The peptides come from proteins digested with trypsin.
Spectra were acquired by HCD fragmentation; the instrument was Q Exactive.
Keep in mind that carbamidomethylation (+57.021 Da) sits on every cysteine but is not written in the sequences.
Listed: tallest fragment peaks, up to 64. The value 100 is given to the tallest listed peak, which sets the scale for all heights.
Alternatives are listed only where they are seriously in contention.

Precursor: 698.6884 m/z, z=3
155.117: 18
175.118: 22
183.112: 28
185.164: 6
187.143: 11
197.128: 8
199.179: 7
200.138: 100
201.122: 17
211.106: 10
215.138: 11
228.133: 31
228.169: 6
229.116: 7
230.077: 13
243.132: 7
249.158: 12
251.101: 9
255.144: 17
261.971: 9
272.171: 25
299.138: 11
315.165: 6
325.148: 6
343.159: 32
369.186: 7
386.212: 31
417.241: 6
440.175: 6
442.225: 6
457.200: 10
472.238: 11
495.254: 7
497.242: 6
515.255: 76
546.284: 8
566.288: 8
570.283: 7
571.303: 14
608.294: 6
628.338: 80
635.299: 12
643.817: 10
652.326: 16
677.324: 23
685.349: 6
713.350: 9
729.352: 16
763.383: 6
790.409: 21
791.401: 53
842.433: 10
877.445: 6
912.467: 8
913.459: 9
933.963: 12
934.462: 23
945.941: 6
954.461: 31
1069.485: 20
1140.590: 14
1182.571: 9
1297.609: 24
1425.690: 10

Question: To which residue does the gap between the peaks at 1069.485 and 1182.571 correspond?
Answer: Measured gap 113.086 versus residue mass 113.084: a match to leucine or isoleucine (L/I).

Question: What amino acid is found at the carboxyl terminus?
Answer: Arginine, R.

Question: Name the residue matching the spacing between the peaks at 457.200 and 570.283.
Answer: A residue mass of 113.084, that of leucine or isoleucine (L/I), matches the observed gap of 113.083.

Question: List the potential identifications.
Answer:
#1 NLNDIVKDIDYYIENPR, almost certain

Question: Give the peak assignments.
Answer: y1 (175.118) | a2 (200.138) | internal-DI-CO (201.122) | b2-NH3 (211.106) | internal-IE-CO (215.138) | b2 (228.133) | internal-VK (228.169) | internal-DI (229.116) | internal-ND (230.077) | internal-IE (243.132) | y2-NH3 (255.144) | y2 (272.171) | b3-NH3 (325.148) | internal-LND (343.159) | y3-NH3 (369.186) | y3 (386.212) | b4-NH3 (440.175) | internal-NDIV (442.225) | b4 (457.200) | internal-KDID (472.238) | y4-H2O (497.242) | y4 (515.255) | b5 (570.283) | y5 (628.338) | b11-NH3^2 (643.817) | b11^2 (652.326) | y11^2 (713.350) | b13^2 (790.409) | y6 (791.401) | b8 (912.467) | y15^2 (933.963) | y15^2 isotope (934.462) | y7 (954.461) | y8 (1069.485) | b10 (1140.590) | y9 (1182.571) | y10 (1297.609) | y11 (1425.690)